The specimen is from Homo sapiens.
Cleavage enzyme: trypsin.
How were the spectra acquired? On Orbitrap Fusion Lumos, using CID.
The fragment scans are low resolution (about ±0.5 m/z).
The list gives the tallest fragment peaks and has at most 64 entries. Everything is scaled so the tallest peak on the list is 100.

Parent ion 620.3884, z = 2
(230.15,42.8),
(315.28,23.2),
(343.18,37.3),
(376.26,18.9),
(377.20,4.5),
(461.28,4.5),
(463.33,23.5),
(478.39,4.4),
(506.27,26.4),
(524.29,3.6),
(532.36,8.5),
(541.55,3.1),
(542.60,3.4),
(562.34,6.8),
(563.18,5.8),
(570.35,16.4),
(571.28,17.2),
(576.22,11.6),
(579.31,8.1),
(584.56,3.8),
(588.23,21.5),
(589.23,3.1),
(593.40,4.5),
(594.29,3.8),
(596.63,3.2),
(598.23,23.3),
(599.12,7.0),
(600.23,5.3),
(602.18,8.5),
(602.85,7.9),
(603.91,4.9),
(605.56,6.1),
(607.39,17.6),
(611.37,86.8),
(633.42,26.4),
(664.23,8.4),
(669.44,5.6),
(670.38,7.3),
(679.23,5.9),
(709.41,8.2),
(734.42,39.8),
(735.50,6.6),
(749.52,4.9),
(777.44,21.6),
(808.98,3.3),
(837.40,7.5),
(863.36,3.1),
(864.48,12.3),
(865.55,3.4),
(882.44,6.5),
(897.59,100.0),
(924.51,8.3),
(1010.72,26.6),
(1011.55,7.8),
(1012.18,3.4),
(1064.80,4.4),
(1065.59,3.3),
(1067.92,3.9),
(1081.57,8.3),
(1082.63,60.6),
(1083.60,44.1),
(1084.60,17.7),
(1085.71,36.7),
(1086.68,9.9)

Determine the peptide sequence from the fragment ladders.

The neutral mass calculated from the precursor m/z 620.3884 and charge 2+ is 1238.762 Da.

With water plus a proton (19.018) as the starting point, the y ladder from the C-terminus reads:
y1 376.26: +357.24 = K(+229.16)
y2 463.33: +87.07 = S
y4 633.42: +170.09 = possibly A + V, or G + L/I
y5 734.42: +101.00 = T
y6 897.59: +163.17 = Y
Interval from the last y ion to the full peptide (MH+): 342.18 = L/I with the terminal +229.16

Starting from a proton (1.007), the b series reads from the N-terminus:
b1 343.18: +342.17 = L/I with the terminal +229.16
b2 506.27: +163.09 = Y
b3 607.39: +101.12 = T
b4 664.23: +56.84 = G
b5 777.44: +113.21 = L/I
b6 864.48: +87.04 = S
The whole peptide (MH+ - H2O) lies 357.28 above the last b ion, matching K(+229.16)

Answer: the peptide is (+229.16)-IYTGLSK(+229.16), with calculated mass 1238.764 Da. Telling L from I takes more than these masses.

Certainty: 99%
Peak labels: a1 = 315.28; b1 = 343.18; y1 = 376.26; y1 isotope = 377.20; y2 = 463.33; a2 = 478.39; b2 = 506.27; a3 = 579.31; b3 = 607.39; precursor-H2O++ = 611.37; y4 = 633.42; b4 = 664.23; y5 = 734.42; y5 isotope = 735.50; a5 = 749.52; b5 = 777.44; b6 = 864.48; b6 isotope = 865.55; y6 = 897.59